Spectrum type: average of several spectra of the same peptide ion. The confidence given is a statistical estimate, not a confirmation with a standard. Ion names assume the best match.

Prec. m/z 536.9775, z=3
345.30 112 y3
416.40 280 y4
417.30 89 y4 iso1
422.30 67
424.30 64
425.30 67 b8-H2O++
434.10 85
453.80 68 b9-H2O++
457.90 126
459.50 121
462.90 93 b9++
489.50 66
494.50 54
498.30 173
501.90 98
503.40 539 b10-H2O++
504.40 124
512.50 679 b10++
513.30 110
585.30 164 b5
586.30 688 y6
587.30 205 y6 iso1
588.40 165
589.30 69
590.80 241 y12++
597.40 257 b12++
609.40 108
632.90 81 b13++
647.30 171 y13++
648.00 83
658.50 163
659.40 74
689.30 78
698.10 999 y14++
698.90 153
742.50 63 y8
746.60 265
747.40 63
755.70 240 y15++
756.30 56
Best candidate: VDTLRPGQGVGLAVAR
Posterior probability: 0.99
Share of listed intensity explained: 68%
Cleavages seen: 10 of 15
Protein match: Sensor protein PhoQ (phoQ, P23837)
Location: 435-450
Order taken from the database: P6-Q8, G11-L12, V14-R16

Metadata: Organism of origin: Escherichia coli. Ions fragmented via CID. MS2 resolution: low (0.5 m/z tolerance).